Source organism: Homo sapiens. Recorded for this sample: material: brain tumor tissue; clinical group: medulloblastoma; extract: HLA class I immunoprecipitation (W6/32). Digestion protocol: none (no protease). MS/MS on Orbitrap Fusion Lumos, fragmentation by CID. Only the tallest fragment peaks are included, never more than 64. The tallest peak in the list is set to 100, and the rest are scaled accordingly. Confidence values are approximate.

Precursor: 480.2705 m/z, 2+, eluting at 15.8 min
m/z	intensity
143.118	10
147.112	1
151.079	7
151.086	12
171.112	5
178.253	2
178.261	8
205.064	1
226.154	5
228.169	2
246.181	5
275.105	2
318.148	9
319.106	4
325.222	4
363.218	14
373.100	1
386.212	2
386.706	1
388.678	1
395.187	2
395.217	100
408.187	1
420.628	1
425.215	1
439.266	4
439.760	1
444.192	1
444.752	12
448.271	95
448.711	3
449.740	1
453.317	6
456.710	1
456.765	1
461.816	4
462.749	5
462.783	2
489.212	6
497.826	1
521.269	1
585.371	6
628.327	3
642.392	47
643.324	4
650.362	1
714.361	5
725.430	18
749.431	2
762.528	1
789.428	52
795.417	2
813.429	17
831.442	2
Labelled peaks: 147.112 [y1], 246.181 [y2], 585.371 [y5], 642.392 [y6], 789.428 [y7], 395.217 [y7++], 444.752 [y8++], 171.112 [b2], 318.148 [b3], 489.212 [b5], 714.361 [b7], 813.429 [b8], 228.169 [y2-H2O], 453.317 [y4-H2O], 725.430 [y7-CH4SO], 363.218 [y7-CH4SO++], 386.706 [y7-NH3++], 425.215 [b5-CH4SO], 650.362 [b7-CH4SO], 749.431 [b8-CH4SO], 795.417 [b8-H2O], 143.118 [a2], 448.271 [precursor-CH4SO++], 205.064 [int. M(ox)G], 226.154 [int. PK], 319.106 [int. M(ox)GN], 325.222 [int. PKV], 439.266 [int. NPKV]
Putative peptide: AVM(ox)GNPKVK - 99%
Mods: oxidation on M3
Elemental formula: C41H74N12O12S
Monoisotopic mass: 958.5270 Da
Bonds covered: 7 of 8
Neutral mass: 958.526 Da
Stretches of unproven order: P6-K7